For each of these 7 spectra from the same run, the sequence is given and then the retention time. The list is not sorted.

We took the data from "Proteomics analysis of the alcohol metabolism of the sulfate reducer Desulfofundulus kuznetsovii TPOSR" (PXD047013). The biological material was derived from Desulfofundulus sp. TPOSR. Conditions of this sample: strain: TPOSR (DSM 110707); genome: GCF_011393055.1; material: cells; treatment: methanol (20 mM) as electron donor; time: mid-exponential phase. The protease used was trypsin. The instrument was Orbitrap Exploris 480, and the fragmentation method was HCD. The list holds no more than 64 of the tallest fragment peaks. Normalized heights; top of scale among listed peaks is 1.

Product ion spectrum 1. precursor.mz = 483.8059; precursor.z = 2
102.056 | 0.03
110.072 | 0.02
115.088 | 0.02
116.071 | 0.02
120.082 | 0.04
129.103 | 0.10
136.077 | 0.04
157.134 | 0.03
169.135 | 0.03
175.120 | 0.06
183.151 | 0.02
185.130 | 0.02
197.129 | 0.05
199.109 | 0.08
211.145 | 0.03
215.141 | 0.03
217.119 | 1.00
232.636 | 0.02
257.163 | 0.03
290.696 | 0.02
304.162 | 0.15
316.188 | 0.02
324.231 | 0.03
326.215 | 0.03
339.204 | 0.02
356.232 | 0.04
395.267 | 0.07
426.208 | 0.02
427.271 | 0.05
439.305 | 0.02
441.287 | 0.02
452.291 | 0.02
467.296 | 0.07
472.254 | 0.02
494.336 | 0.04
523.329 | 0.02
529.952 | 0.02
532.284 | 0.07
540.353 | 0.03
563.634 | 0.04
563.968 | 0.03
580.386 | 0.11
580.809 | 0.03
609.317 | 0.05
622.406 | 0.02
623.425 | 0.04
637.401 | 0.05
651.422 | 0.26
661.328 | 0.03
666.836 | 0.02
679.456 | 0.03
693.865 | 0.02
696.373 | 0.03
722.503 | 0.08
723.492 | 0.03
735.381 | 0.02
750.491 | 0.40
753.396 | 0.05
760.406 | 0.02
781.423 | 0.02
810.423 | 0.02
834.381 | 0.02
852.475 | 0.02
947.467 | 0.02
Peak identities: 217.119 is y2 +PT | 316.188 is y3 +V | 257.163 is b3 +KGA | 467.296 is b5 +PI | 580.386 is b6 +I | 290.696 is b6++ | 651.422 is b7 +A | 326.215 is b7++ | 750.491 is b8 +V | 102.056 is y1-H2O | 199.109 is y2-H2O | 439.305 is a5 | 623.425 is a7 | 157.134 is internal-IA-CO | 169.135 is internal-VP-CO | 183.151 is internal-PI-CO | 185.130 is internal-IA | 197.129 is internal-VP | 211.145 is internal-PI | 324.231 is internal-PII | 339.204 is internal-GAPI | 395.267 is internal-APII | 494.336 is internal-PIIAV
Sequence: KGAPIIAVPT
Confidence in the match: 98%
RT: 23.1 min

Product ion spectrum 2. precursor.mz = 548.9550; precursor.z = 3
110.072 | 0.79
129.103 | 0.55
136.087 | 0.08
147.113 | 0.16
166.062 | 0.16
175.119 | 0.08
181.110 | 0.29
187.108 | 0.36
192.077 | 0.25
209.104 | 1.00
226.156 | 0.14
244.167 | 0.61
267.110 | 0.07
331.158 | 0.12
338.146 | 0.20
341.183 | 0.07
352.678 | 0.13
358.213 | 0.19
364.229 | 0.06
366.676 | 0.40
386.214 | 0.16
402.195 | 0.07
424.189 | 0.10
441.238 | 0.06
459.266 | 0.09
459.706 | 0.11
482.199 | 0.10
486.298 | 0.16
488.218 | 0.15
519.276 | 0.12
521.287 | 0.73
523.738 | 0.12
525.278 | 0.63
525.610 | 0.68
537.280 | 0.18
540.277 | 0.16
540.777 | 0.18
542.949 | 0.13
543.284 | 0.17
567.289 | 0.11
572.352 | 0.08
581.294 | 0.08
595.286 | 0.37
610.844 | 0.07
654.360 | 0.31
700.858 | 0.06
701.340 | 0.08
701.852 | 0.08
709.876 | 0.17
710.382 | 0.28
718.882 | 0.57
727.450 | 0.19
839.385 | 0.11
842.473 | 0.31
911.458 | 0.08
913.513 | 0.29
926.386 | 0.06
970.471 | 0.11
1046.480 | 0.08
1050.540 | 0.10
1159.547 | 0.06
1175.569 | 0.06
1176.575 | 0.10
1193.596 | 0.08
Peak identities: 147.113 is y1 +K | 244.167 is y2 +P | 358.213 is y3 +N | 486.298 is y4 +K | 727.450 is y7 +GAL | 364.229 is y7++ | 842.473 is y8 +D | 913.513 is y9 +A | 610.844 is y12++ +GIH | 654.360 is y13++ +S | 718.882 is y14++ +E | 525.278 is y15+++ +H | 209.104 is b2 +AH | 338.146 is b3 +E | 482.199 is b5 +SG | 595.286 is b6 +I | 366.676 is b7++ +H | 402.195 is b8++ +A | 459.706 is b9++ +D | 488.218 is b10++ +G | 1046.480 is b11 +A | 523.738 is b11++ | 1159.547 is b12 +L | 701.340 is b14++ +KN | 129.103 is y1-H2O | 226.156 is y2-H2O | 341.183 is y3-NH3 | 709.876 is y14-H2O++ | 181.110 is a2 | 567.289 is a6 | 542.949 is p-H2O+++ | 543.284 is p-NH3+++ | 267.110 is internal-HE | 110.072 is imm. H | 525.610 is y15+++ M+1 | 710.382 is y14-H2O++ M+1
Sequence: AHESGIHADGALKNPK
Confidence in the match: 99%
RT: 8.1 min

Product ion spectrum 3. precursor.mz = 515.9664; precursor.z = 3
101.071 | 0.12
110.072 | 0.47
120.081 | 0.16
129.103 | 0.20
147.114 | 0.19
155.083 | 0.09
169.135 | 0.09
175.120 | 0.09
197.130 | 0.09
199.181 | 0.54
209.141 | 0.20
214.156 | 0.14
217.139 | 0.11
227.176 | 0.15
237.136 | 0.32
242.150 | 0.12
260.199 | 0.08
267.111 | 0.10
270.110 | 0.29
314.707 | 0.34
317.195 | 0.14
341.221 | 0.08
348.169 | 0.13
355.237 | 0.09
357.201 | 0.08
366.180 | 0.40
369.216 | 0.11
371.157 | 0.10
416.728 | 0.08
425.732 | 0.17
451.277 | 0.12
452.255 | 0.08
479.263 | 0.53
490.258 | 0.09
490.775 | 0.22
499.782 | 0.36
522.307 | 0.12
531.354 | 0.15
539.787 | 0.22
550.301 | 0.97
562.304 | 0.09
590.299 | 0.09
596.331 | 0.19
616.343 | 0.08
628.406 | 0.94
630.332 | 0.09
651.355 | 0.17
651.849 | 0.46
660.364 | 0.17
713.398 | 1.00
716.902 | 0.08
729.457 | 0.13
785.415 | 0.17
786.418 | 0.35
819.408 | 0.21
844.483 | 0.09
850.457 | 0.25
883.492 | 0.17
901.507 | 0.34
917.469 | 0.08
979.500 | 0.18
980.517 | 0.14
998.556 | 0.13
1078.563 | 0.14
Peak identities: 175.120 is y1 +R | 317.195 is y3 +AA | 616.343 is y6 +ALD | 713.398 is y7 +P | 357.201 is y7++ | 850.457 is y8 +H | 425.732 is y8++ | 979.500 is y9 +E | 490.258 is y9++ | 1078.563 is y10 +V | 539.787 is y10++ | 596.331 is y11++ +I | 660.364 is y12++ +Q | 716.902 is y13++ +I | 227.176 is b2 +II | 355.237 is b3 +Q | 416.728 is y8-H2O++ | 651.355 is y12-H2O++ | 651.849 is y12-NH3++ | 199.181 is a2 | 341.221 is internal-QIV | 348.169 is internal-VEH-H2O | 366.180 is internal-VEH | 479.263 is internal-IVEH | 101.071 is imm. Q | 110.072 is imm. H
Sequence: IIQIVEHPALDAAR
Confidence in the match: 99%
RT: 23.3 min

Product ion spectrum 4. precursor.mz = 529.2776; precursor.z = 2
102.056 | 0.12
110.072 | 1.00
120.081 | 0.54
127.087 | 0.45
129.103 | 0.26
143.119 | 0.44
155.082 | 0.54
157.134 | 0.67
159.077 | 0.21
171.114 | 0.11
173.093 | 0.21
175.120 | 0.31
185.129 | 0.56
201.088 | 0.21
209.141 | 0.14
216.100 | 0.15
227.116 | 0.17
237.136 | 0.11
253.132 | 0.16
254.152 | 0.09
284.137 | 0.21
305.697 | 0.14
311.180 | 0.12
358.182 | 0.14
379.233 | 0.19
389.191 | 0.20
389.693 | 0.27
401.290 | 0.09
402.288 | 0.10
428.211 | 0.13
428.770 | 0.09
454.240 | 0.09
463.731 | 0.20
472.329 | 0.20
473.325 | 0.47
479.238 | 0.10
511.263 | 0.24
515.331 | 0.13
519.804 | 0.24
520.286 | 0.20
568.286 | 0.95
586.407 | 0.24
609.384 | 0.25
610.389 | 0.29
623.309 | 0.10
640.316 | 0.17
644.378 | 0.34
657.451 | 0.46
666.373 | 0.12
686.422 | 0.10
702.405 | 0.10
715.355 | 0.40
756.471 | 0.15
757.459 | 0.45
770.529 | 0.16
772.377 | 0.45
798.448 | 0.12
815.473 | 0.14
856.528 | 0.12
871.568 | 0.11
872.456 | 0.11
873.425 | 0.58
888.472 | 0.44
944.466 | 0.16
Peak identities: 227.116 is y2 +HA | 284.137 is y3 +G | 454.240 is y5 +GL | 511.263 is y6 +G | 568.286 is y7 +G | 715.355 is y8 +F | 358.182 is y8++ | 772.377 is y9 +G | 873.425 is y10 +T | 944.466 is y11 +A | 185.129 is b2 +LA | 428.211 is y10-H2O++ | 463.731 is y11-H2O++ | 157.134 is a2 | 110.072 is imm. H | 120.081 is imm. F
Sequence: LATGFGGGLGHA
Confidence in the match: 99%
RT: 22.8 min

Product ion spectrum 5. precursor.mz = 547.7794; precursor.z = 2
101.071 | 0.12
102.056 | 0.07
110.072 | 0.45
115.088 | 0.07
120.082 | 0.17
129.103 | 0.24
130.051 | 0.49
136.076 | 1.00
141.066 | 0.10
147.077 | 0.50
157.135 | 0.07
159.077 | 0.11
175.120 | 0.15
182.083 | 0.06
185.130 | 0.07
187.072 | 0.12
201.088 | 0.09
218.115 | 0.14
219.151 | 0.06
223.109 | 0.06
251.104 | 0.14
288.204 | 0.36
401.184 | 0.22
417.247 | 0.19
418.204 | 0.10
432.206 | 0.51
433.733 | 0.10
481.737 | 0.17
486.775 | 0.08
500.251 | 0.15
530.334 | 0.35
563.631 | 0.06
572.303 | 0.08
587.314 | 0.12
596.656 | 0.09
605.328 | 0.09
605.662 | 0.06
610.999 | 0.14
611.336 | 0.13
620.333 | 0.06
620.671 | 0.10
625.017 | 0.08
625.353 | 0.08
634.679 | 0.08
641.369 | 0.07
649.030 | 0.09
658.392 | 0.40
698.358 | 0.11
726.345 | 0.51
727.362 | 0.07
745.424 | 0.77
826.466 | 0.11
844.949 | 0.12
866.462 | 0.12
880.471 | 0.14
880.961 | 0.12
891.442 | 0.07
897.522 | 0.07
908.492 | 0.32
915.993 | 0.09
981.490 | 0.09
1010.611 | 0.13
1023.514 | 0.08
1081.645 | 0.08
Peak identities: 175.120 is y1 +R | 288.204 is y2 +L | 417.247 is y3 +E | 530.334 is y4 +I | 658.392 is y5 +Q | 745.424 is y6 +S | 908.492 is y7 +Y | 1023.514 is y8 +D | 187.072 is b2 +AD | 641.369 is y5-NH3 | 159.077 is a2 | 101.071 is imm. Q | 102.056 is imm. E | 136.076 is imm. Y
Sequence: ADYSQIELR
Confidence in the match: 99%
RT: 22.2 min

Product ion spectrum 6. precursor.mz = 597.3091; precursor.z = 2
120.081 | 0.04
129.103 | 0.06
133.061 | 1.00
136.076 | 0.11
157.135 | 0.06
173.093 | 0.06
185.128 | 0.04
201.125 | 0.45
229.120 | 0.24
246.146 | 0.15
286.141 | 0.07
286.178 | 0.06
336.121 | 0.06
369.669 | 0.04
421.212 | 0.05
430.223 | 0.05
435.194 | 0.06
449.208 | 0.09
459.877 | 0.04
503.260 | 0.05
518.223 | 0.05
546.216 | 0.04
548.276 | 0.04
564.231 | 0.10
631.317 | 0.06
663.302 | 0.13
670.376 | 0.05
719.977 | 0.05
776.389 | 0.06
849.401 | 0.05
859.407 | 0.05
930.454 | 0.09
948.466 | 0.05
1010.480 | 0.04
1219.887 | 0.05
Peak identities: 133.061 is y1 +N | 246.146 is y2 +I | 229.120 is b2 +DL | 286.141 is b3 +G | 449.208 is b4 +Y | 564.231 is b5 +D | 663.302 is b6 +V | 776.389 is b7 +I | 948.466 is b9 +TA | 546.216 is b5-H2O | 859.407 is b8-H2O | 930.454 is b9-H2O | 201.125 is a2 | 421.212 is a4 | 157.135 is internal-AI-CO | 173.093 is internal-TA | 185.128 is internal-AI | 286.178 is internal-ITA | 336.121 is internal-GYD | 136.076 is imm. Y
Sequence: DLGYDVITAIN
Confidence in the match: 99%
RT: 40.6 min

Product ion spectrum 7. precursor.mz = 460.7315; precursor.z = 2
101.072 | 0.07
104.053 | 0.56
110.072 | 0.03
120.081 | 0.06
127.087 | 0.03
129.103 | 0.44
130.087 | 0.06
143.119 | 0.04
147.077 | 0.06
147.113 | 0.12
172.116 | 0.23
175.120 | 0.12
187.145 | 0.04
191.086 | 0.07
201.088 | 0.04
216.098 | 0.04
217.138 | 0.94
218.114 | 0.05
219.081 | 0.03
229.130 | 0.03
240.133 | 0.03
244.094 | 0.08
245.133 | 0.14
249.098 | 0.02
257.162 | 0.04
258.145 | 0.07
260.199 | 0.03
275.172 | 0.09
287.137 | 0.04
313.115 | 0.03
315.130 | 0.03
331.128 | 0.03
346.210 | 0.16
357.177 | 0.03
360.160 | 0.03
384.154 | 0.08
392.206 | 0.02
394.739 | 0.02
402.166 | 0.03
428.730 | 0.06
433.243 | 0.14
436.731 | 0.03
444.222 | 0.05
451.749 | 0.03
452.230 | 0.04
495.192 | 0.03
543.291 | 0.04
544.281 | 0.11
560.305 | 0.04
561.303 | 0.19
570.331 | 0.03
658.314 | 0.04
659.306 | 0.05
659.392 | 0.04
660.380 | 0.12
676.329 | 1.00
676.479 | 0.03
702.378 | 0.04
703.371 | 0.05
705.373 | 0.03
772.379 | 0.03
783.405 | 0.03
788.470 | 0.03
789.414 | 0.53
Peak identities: 147.113 is y1 +K | 275.172 is y2 +Q | 346.210 is y3 +A | 433.243 is y4 +S | 561.303 is y5 +Q | 676.329 is y6 +D | 789.414 is y7 +L | 245.133 is b2 +ML | 360.160 is b3 +D | 129.103 is y1-H2O | 130.087 is y1-NH3 | 257.162 is y2-H2O | 258.145 is y2-NH3 | 543.291 is y5-H2O | 544.281 is y5-NH3 | 658.314 is y6-H2O | 659.306 is y6-NH3 | 217.138 is a2 | 216.098 is internal-QS | 244.094 is internal-DQ | 287.137 is internal-QSA | 313.115 is internal-DQS-H2O | 331.128 is internal-DQS | 357.177 is internal-LDQ | 402.166 is internal-DQSA | 101.072 is imm. Q | 104.053 is imm. M
Sequence: MLDQSAQK
Confidence in the match: 99%
RT: 8.1 min